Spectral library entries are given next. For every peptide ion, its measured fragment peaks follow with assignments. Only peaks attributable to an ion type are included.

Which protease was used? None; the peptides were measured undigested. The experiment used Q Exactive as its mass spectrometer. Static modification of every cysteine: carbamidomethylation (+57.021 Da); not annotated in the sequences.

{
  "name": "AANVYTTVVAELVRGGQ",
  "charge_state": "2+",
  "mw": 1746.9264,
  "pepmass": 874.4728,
  "masses": [143.082, 147.076, 186.124, 214.118, 257.125, 261.120, 285.156, 328.198, 356.193, 400.193, 417.221, 516.289, 629.374, 758.420, 802.410, 829.454, 928.521, 1027.590, 1128.638, 1229.687, 1392.748],
  "heights": [5, 3, 9, 4, 59, 5, 5, 34, 24, 5, 29, 22, 21, 27, 9, 60, 100, 44, 52, 75, 66],
  "assignment": ["b2", "y1", "internal-NV-CO", "internal-NV", "b3", "y3", "internal-ANV", "a4", "b4", "y4-NH3", "y4", "y5", "y6", "y7", "b8-H2O", "y8", "y9", "y10", "y11", "y12", "y13"]
}
Est. probability: 99%

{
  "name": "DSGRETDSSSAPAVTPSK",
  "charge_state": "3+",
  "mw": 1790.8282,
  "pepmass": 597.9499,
  "masses": [141.102, 147.113, 169.097, 175.071, 203.067, 234.144, 268.166, 313.188, 331.198, 350.206, 369.214, 381.157, 415.669, 424.673, 432.246, 531.314, 602.353, 628.267, 646.277, 681.391, 699.404, 761.306, 770.442, 830.331, 848.337, 857.474, 917.359, 1004.389, 1022.404, 1065.445, 1093.445],
  "heights": [5, 4, 14, 9, 4, 9, 10, 3, 53, 63, 12, 3, 5, 13, 15, 14, 17, 3, 15, 8, 100, 32, 10, 8, 12, 4, 11, 30, 15, 20, 22],
  "assignment": ["internal-AP-CO", "y1", "internal-AP", "a2", "b2", "y2", "internal-PAV", "y3-H2O", "y3", "y7++", "internal-PAVT", "b7++", "b8-H2O++", "b8++", "y4", "y5", "y6", "b6-H2O", "b6", "y7-H2O", "y7", "b7", "y8", "b8-H2O", "b8", "y9", "b9-H2O", "b10-H2O", "b10", "a11", "b11"]
}
Est. probability: 99%

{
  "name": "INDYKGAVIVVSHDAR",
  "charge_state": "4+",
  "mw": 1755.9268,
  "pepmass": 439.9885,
  "masses": [158.093, 175.119, 185.165, 211.108, 213.160, 225.098, 228.134, 230.077, 246.156, 249.625, 253.093, 284.136, 293.141, 340.126, 341.218, 342.675, 356.230, 361.183, 392.210, 393.141, 498.242, 562.314, 567.262, 585.275, 606.323, 626.363, 634.318, 667.319, 684.343, 783.412, 844.425, 861.450, 896.494, 1066.596],
  "heights": [4, 14, 12, 4, 4, 4, 17, 9, 85, 16, 5, 3, 25, 9, 9, 18, 14, 18, 13, 3, 20, 3, 4, 93, 3, 10, 5, 3, 100, 55, 4, 27, 21, 4],
  "assignment": ["y1-NH3", "y1", "internal-VI-CO", "b2-NH3", "internal-VI", "internal-SH", "b2", "internal-ND", "y2", "y4++", "internal-HD", "y5-H2O++", "y5++", "internal-SHD", "internal-GAVI", "y6++", "internal-KGAV", "y3", "y7++", "internal-NDY", "y4", "y11++", "y5-H2O", "y5", "a5", "y12++", "b5", "y6-NH3", "y6", "y7", "b8-NH3", "b8", "y8", "y10"]
}
Est. probability: 99%

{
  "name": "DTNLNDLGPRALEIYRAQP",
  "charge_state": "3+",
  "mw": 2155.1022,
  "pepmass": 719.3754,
  "masses": [189.087, 198.088, 199.072, 200.139, 216.098, 217.082, 227.102, 228.134, 244.129, 313.115, 331.124, 343.161, 444.210, 634.332, 657.370, 685.880, 733.912, 742.423, 747.415, 799.934, 848.448, 856.958, 876.457, 913.498, 962.007, 970.523],
  "heights": [30, 3, 21, 11, 3, 19, 4, 2, 2, 24, 30, 3, 5, 11, 20, 67, 4, 75, 17, 27, 22, 100, 18, 48, 11, 45],
  "assignment": ["a2", "internal-TN-H2O", "b2-H2O", "internal-NL-CO", "internal-TN", "b2", "y2-NH3", "internal-NL", "y2", "b3-H2O", "b3", "internal-LND", "b4", "y5", "y11++", "y12++", "y13-NH3++", "y13++", "y6", "y14++", "y15-NH3++", "y15++", "y7", "y16++", "y17-NH3++", "y17++"]
}
Est. probability: 99%